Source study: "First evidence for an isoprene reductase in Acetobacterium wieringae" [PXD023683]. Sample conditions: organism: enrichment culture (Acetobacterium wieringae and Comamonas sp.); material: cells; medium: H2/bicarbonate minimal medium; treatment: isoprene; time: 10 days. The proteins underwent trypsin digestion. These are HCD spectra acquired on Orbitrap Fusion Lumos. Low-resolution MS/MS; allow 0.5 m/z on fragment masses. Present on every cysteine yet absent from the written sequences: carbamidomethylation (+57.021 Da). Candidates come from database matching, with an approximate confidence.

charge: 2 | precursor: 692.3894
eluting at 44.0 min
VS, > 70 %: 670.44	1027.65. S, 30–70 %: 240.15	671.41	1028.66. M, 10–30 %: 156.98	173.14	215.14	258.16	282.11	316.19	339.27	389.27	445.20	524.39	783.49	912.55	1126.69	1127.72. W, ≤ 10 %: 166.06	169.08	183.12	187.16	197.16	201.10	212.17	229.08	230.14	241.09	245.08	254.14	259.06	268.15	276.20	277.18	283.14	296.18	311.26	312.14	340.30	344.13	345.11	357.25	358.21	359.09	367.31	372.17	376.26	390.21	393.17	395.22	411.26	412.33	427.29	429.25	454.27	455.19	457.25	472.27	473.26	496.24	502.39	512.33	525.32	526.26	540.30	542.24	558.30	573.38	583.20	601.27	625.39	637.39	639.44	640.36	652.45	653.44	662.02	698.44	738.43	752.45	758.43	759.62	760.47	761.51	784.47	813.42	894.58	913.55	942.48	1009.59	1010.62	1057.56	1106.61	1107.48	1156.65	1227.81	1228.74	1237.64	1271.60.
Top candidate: [Carbamyl]-LTVDEIPAILEK
Conf.: probable
Alternatives: none found
Molecular formula: C62H106N14O21 | Error: -1.0 ppm | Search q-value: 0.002 | Measured neutral mass: 1382.764 Da | Residues whose order the peaks leave open: P7-A8
Peak assignments: 670.44 = y6, 1027.65 = y9, 240.15 = b2-18, 671.41 = y6 iso1, 1028.66 = y9 iso1, 258.16 = b2, 912.55 = y8, 339.27 = b3-18, 783.49 = y7, 1126.69 = y10, 156.98 = b1, 389.27 = y3, 1127.72 = y10 iso1, 357.25 = b3, 472.27 = b4, 1227.81 = y11, 784.47 = y7 iso1, 502.39 = y4, 913.55 = y8 iso1, 601.27 = b5, 276.20 = y2, 1228.74 = y11 iso1, 1009.59 = y9-18, 454.27 = b4-18, 390.21 = y3 iso1, 652.45 = y6-18, 894.58 = y8-18, 473.26 = b4 iso1, 1237.64 = b11